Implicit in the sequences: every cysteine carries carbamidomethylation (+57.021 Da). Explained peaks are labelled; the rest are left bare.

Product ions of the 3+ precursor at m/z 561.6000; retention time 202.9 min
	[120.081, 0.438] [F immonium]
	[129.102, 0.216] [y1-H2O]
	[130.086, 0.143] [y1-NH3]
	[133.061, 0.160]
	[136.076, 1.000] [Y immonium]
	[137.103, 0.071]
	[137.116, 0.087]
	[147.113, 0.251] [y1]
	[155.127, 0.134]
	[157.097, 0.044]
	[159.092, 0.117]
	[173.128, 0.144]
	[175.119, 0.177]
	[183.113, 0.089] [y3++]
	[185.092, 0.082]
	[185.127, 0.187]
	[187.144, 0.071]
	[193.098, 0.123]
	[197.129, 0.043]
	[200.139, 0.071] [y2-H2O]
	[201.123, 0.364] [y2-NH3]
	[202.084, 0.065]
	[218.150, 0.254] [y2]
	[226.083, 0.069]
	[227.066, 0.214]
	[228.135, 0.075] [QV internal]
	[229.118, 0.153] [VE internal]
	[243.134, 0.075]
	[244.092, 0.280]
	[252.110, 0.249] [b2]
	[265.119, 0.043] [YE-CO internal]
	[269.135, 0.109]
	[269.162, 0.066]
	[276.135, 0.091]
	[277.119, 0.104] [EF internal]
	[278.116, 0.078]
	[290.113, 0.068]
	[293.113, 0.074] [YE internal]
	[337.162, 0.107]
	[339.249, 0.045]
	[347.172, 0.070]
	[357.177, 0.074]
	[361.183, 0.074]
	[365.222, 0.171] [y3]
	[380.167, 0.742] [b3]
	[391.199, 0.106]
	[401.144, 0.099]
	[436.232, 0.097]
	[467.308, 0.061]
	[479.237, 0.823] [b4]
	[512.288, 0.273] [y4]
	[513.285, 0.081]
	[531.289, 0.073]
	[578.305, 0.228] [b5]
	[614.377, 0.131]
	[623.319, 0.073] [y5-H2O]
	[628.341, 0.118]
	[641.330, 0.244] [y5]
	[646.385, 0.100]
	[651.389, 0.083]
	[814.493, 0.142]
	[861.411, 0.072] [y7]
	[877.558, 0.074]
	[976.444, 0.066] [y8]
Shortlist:
1. [Carbamyl]-AHQVVEDGYEFFAK	0.99
Formula: C77H107N19O24
Precursor error: +2.7 ppm
Cleavages seen: 11 of 13
Neutral mass: 1681.778 Da
Residues the ladder does not order: A1-H2, G8-Y9

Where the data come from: Sample origin: Homo sapiens. Sample details: material: eutopic endometrial stromal cells; method: SILAC spike-in standard, Q Exactive LC-MS/MS. The enzyme used for digestion was trypsin. Dissociation method: HCD.